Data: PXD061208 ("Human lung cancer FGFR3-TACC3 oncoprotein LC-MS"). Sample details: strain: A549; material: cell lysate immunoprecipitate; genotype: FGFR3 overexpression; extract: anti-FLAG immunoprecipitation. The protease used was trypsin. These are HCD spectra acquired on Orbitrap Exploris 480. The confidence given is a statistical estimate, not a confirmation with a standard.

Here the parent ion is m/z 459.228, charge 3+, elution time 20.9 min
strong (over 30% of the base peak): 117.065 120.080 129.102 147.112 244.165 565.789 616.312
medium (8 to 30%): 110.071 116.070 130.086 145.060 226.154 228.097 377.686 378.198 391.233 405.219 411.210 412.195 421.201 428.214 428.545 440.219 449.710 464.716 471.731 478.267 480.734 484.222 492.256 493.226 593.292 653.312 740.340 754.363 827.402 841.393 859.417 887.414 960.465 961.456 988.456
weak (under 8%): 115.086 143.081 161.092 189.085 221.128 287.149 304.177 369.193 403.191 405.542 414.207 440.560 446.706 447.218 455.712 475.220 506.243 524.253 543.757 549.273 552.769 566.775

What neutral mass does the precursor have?
The m/z less the proton mass (1.00728), all multiplied by 3, is 1374.662 Da.

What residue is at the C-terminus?
The residue is lysine (K).

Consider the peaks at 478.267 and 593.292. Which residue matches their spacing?
The gap equals 115.025 and corresponds to aspartate (D), which has a residue mass of 115.027.

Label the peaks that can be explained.
y1 147.11
y2 244.17
y3 391.23
y4 478.27
y5 593.29
y7 827.40
y7^2 414.21
y8^2 492.26
y9^2 565.79
y10^2 616.31
y10^3 411.21
y11^3 440.22
b2 145.06
b5 549.27
b8^2 449.71
b9^2 493.23
y1-H2O 129.10
y1-NH3 130.09
y2-H2O 226.15
b3-H2O 228.10
b9-H2O^2 484.22
a2 117.07
int(ST-CO) 161.09
int(ST) 189.09
int(FR) 304.18
int(RPHD) 506.24
imm H 110.07
imm F 120.08

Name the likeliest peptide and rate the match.
GSTFRPHDSFPK (almost certain)